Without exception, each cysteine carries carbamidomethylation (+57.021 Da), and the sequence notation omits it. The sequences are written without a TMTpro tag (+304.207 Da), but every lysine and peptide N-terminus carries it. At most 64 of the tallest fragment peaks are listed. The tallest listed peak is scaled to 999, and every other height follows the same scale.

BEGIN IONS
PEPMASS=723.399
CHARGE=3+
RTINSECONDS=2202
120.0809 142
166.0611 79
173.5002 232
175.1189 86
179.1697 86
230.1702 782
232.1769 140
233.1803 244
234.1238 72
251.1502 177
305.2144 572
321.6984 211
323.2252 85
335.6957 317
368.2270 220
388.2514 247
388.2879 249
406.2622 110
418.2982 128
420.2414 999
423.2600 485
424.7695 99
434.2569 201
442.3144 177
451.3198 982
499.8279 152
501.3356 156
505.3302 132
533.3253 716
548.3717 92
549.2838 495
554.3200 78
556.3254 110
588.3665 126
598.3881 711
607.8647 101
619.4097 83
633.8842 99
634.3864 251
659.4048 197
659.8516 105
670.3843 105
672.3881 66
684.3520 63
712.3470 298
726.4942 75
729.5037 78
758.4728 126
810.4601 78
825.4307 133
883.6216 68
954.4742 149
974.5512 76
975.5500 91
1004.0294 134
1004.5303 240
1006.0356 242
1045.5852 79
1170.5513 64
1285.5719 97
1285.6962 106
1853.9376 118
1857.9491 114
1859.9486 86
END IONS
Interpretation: EDYIETDDKK (high, 99%)
Mods: only the fixed ones
Cleavages seen: 8 of 9
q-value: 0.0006
Protein match: Serine/threonine-protein kinase LMTK2 (Lmtk2, D3ZBH5)
Taxon: Rattus norvegicus
Observed mass: 2167.175 Da
Stretches of unproven order: T6-D7
Matched peaks: tag ion at 305.2144 | a1 at 406.2622 | b1 at 434.2569 | y2²⁺ at 442.3144 | y1 at 451.3198 | y3²⁺ at 499.8279 | b2 at 549.2838 | y5²⁺ at 607.8647 | y6²⁺ at 672.3881 | a3 at 684.3520 | b3 at 712.3470 | y8²⁺ at 810.4601 | b4 at 825.4307 | y2 at 883.6216 | b5 at 954.4742 | b7 at 1170.5513 | b8 at 1285.5719

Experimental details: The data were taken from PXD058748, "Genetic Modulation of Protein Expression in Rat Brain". Sample organism: Rattus norvegicus. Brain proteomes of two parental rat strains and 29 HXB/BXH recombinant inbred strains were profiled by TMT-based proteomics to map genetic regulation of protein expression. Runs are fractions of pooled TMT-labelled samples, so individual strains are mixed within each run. Sample conditions: material: whole brain. The protease used was trypsin. Mass spectrometer: Orbitrap Fusion. Fragmentation method: HCD.